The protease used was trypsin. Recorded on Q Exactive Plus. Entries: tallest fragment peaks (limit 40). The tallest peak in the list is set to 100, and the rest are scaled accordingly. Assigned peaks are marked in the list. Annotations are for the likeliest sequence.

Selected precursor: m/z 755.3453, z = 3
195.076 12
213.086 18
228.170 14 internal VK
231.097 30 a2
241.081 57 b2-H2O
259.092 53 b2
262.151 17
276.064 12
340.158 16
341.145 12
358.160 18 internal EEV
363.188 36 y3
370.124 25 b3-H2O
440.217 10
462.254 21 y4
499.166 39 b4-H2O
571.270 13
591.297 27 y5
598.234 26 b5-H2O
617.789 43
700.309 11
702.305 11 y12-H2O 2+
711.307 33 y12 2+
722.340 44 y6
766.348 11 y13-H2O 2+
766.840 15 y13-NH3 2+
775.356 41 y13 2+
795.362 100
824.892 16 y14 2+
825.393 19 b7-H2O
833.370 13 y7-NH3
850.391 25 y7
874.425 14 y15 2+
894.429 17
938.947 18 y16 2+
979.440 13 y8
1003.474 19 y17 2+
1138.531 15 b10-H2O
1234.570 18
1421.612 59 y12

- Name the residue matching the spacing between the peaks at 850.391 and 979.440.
  The residue mass of glutamate (E) is 129.043, which matches the gap of 129.049.

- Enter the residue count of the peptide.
  Residues: 19.

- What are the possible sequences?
  EEEEVVKPTDEEQMEVSEK (99%)

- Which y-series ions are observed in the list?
  y3, y4, y5, y6, y7, y8, y12, y13, y14, y15, y16 and y17.

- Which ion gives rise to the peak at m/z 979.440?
  Ion: y8. m/z: 979.440. Corresponds to the last 8 residues (EQMEVSEK), charge 1+.

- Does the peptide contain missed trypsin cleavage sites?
  Count: 0.